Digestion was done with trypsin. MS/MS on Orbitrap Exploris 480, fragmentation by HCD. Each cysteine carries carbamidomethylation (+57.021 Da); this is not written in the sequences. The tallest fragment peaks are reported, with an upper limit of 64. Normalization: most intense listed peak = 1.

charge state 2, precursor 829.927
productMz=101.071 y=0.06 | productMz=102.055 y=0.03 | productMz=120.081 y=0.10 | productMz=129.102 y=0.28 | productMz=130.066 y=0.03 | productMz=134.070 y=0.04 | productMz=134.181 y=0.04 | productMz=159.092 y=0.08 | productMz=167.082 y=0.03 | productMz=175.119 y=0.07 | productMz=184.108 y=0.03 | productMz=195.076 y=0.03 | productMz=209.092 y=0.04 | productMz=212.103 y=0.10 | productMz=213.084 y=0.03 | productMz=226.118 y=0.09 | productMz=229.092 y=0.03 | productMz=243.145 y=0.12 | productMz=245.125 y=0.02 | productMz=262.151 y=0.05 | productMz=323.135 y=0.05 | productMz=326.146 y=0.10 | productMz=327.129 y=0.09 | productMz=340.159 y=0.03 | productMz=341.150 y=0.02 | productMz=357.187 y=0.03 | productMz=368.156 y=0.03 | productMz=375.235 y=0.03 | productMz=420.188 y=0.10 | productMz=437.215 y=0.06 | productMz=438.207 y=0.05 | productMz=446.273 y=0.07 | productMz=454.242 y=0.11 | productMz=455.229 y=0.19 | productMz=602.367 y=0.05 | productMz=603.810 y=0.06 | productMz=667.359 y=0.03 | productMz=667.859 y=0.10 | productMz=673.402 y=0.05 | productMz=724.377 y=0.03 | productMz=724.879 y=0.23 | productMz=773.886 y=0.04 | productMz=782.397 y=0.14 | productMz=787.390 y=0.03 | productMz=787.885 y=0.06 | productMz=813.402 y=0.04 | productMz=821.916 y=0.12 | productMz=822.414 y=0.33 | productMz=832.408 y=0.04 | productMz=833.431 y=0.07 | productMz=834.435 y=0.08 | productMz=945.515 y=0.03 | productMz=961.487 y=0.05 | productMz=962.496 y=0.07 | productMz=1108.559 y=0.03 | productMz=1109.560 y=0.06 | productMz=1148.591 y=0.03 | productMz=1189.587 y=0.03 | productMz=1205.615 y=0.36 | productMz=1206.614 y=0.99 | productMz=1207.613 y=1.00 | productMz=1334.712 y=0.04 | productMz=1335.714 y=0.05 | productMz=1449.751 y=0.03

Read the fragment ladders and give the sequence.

The uncharged mass of the precursor at m/z 829.927 (2+) is 1657.839 Da.

We read the y series from the C-terminus, starting from water plus a proton (19.018):
y1 175.119: +156.101 = R
y2 262.151: +87.032 = S
y3 375.235: +113.084 = L/I
y4 446.273: +71.038 = A
y(n) 602.367: +156.094 = a mass that would fit R, or G + V
y(n) 673.402: +71.035 = A
y(n) 833.431: +160.029 = C(+57.02)
y(n) 961.487: +128.056 = Q
y(n) 1108.559: +147.072 = F
y(n) 1205.615: +97.056 = P
Final y -> MH+: 453.23 = a gap, left open

With a proton (1.007) as the starting point, the b ladder from the N-terminus reads:
b2 212.103: +211.096 = a mass that would fit N + P
b3 326.146: +114.043 = N
b4 454.242: +128.096 = K

Sequence with mass gaps: [gap 211.096]NKPFQCA[gap 156.094]ALSR. Leu and Ile weigh the same, so both are written L.

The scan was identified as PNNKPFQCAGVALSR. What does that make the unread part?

211.096 = PN (calculated 211.096)
156.094 = GV (calculated 156.090)
Its calculated mass is 1657.836 Da, and the precursor gives 1657.839.

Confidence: almost certain, 99%
Labelled peaks:
- Q immonium, 101.071
- F immonium, 120.081
- y1, 175.119
- a2, 184.108
- b2-NH3, 195.076
- b2, 212.103
- y2-NH3, 245.125
- y2, 262.151
- b3, 326.146
- internal NNK, 357.187
- y3, 375.235
- b4-NH3, 437.215
- y4, 446.273
- b4, 454.242
- y6, 602.367
- y12++, 667.359
- y7, 673.402
- y13++, 724.377
- y8, 833.431
- y9, 961.487
- y10, 1108.559
- y11, 1205.615